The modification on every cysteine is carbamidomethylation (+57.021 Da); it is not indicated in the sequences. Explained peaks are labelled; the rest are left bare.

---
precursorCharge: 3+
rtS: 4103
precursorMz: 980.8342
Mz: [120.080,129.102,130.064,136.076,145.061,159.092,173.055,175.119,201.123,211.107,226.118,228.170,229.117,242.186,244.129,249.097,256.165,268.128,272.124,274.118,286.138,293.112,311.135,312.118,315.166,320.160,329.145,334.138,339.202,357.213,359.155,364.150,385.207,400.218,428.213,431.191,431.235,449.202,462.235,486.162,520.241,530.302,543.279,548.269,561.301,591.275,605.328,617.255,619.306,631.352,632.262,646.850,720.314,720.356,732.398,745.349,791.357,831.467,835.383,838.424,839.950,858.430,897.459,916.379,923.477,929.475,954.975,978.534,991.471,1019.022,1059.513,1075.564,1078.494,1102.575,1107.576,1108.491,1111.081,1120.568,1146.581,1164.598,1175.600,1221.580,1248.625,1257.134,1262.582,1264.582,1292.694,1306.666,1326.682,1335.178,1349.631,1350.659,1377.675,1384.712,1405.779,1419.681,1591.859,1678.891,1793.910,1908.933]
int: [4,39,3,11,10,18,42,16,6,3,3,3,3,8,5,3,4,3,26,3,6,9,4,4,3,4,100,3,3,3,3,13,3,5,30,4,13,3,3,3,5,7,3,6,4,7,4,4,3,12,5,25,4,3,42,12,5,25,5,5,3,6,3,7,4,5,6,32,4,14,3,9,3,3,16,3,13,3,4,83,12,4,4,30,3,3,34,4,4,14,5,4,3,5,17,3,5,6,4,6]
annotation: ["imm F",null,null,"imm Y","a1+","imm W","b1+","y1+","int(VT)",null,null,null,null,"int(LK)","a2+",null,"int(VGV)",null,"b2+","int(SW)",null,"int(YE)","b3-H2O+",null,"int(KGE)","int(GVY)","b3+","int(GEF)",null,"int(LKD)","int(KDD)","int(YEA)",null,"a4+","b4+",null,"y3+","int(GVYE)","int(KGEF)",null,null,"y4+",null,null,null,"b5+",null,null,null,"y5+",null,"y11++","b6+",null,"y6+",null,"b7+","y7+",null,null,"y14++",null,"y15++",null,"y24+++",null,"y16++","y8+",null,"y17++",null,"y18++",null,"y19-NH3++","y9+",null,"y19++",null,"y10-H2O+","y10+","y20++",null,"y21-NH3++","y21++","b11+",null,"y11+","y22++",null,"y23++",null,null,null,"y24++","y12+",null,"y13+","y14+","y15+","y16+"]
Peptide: [Carbamyl]-EVGVYEALKDDSWLKGEFVTTVQQR (99%)
Modified residues: carbamylation on the N-terminus
Bond coverage: 23 of 24
From protein: Malate dehydrogenase, cytoplasmic (MDH1, P40925)
Measured neutral mass: 2939.481 Da
Residues the ladder does not order: none

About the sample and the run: The specimen is from Homo sapiens. Sample details: clinical group: histologically normal; time: fetal; material: testis; extract: basic reversed-phase peptide fractionation; method: basic reversed-phase fractionation, LTQ Orbitrap Elite; fraction: 26. Enzyme used for proteolysis: trypsin. MS/MS fragmentation: HCD.